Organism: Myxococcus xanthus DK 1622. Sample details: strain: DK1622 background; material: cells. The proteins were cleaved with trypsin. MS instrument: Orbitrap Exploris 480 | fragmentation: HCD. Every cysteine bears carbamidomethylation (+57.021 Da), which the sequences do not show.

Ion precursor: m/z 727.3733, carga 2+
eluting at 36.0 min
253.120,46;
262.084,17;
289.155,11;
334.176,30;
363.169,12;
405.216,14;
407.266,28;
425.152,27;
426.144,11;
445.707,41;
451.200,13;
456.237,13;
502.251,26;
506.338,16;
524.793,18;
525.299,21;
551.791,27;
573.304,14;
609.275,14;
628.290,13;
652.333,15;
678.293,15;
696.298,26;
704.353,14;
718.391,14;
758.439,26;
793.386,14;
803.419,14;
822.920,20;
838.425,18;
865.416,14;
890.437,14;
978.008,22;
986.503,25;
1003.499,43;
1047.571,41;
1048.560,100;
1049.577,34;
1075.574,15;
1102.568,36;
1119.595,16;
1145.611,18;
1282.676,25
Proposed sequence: M[Oxidation]NYLASPPLVVAY (high)
Mods: oxidation on M1 | Molecular formula: C68H104N14O19S | Share of listed intensity explained: 27% | Cleavages seen: 6 of 12 | Protein match: Aconitate hydratase (acnA, Q1DCK3) | Neutral mass: 1452.732 Da | Residues the ladder does not order: M1-N2, L4-A5, S6-L9, A12-Y13
Peak annotations:
y2: 253.120
b2: 262.084
y3-H2O: 334.176
internal PPLV: 407.266
b3: 425.152
internal PPLVV: 506.338
b5: 609.275
b6-H2O: 678.293
b9: 1003.499
b10: 1102.568